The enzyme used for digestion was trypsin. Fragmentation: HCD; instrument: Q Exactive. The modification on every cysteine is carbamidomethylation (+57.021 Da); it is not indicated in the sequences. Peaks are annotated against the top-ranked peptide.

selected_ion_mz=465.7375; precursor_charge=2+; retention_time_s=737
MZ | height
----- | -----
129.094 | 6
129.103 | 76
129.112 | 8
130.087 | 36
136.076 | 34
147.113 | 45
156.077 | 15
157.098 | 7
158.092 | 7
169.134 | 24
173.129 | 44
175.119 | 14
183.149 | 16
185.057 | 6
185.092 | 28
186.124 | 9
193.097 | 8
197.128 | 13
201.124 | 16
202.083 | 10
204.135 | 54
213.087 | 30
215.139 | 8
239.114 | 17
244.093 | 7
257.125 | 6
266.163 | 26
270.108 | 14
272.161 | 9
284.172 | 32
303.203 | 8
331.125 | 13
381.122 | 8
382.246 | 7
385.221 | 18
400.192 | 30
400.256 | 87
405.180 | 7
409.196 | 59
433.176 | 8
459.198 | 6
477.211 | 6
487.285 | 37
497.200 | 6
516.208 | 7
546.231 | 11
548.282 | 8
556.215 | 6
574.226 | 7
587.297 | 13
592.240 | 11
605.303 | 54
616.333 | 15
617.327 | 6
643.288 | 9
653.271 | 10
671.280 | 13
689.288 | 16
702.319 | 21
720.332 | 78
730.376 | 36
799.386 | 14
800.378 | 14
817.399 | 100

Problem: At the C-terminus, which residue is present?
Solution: That is lysine (K).

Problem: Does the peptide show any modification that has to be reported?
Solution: Negative.

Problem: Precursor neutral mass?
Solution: Evaluating 2 × (m/z − 1.00728) gives 929.460 Da.

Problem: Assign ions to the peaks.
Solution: 147.113 = y1+ +K | 284.172 = y2+ +H | 385.221 = y3+ +T | 548.282 = y4+ +Y | 605.303 = y5+ +G | 720.332 = y6+ +D | 409.196 = y7++ +P | 129.103 = y1-H2O+ | 130.087 = y1-NH3+ | 266.163 = y2-H2O+ | 587.297 = y5-H2O+ | 702.319 = y6-H2O+ | 400.192 = y7-H2O++ | 183.149 = a2+ | 185.092 = int(PD-CO) | 213.087 = int(PD) | 239.114 = int(TH) | 270.108 = int(PDG) | 459.198 = int(GYTH) | 671.280 = int(PDGYTH) | 136.076 = imm(Y)

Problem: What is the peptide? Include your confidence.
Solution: LPDGYTHK 99%

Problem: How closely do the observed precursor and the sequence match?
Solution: Since the calculated m/z is 465.7376, the error works out to -0.3 ppm.

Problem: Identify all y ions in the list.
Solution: y1, y2, y3, y4, y5, y6 and y7.

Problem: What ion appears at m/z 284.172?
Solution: m/z 284.172 corresponds to y2+, i.e. the last 2 residues (HK), charge 1+.